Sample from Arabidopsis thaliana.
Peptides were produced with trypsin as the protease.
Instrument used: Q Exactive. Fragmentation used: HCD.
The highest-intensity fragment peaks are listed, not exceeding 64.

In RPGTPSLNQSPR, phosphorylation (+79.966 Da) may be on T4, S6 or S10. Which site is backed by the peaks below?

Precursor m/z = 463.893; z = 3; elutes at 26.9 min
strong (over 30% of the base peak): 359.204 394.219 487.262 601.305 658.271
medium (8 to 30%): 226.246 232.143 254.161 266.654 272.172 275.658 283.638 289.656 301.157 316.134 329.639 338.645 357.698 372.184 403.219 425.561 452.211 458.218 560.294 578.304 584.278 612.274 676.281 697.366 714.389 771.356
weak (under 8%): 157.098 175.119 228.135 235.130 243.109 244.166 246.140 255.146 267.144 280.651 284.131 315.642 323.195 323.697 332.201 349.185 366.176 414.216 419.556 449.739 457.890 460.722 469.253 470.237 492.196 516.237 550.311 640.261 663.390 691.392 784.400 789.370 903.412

Supporting ion data: y8^2+ at 449.739 and b4 at 492.196. Fit: T4, not S6. T4 accounts for y3 at 359.204, y4 at 487.262 and y5 at 601.305, which S10 cannot do. The site of modification is T4; the peptide is RPGT[Phospho]PSLNQSPR.

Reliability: 99%
Identified fragments: 175.119 y1, 272.172 y2, 359.204 y3, 487.262 y4, 601.305 y5, 301.157 y5^2+, 714.389 y6, 357.698 y6^2+, 449.739 y8^2+, 254.161 b2, 492.196 b4, 676.281 b6, 338.645 b6^2+, 789.370 b7, 903.412 b8, 452.211 b8^2+, 516.237 b9^2+, 255.146 y2-NH3, 469.253 y4-H2O, 470.237 y4-NH3, 235.130 y4-H2O^2+, 584.278 y5-NH3, 697.366 y6-NH3, 349.185 y6-NH3^2+, 784.400 y7-NH3, 394.219 b4-H3PO4, 246.140 b5-H3PO4^2+, 578.304 b6-H3PO4, 658.271 b6-H2O, 289.656 b6-H3PO4^2+, 329.639 b6-H2O^2+, 691.392 b7-H3PO4, 771.356 b7-H2O, 403.219 b8-H3PO4^2+, 457.890 prec-H2O^3+, 458.218 prec-NH3^3+, 228.135 internal LN, 243.109 internal NQ